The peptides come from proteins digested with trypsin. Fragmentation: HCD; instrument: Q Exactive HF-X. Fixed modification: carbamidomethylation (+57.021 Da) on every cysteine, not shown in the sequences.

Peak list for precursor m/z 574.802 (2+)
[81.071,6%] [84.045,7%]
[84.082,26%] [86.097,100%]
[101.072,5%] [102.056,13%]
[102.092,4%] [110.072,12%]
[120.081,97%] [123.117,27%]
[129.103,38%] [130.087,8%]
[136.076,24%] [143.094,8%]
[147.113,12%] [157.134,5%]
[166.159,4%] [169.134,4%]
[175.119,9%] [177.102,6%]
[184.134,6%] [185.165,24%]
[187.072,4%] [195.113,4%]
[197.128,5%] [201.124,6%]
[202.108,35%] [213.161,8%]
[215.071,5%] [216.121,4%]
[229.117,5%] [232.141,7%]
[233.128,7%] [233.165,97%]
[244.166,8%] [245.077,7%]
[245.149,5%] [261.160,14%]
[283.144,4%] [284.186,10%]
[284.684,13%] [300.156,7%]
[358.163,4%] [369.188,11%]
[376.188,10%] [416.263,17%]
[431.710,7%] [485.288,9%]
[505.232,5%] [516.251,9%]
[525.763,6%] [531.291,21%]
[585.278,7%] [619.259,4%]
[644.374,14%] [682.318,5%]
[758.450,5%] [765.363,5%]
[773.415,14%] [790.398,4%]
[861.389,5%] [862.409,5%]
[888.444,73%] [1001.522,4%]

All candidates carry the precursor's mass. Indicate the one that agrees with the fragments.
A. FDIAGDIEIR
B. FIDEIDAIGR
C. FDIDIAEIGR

Option B. b and y ions matched in the spectrum: 5 for A, 11 for B and 5 for C.

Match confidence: very strong
Peak assignments: 84.05 [Imm-E-H2O]; 86.10 [Imm-L/I]; 102.06 [Imm-E]; 120.08 [Imm-F]; 175.12 [y1]; 187.07 [int DA]; 201.12 [int ID-CO]; 229.12 [int ID]; 232.14 [y2]; 233.17 [a2]; 245.08 [int DE]; 261.16 [b2]; 300.16 [int IDA]; 358.16 [int IDE]; 376.19 [b3]; 416.26 [y4]; 505.23 [b4]; 531.29 [y5]; 644.37 [y6]; 773.42 [y7]; 888.44 [y8]; 1001.52 [y9]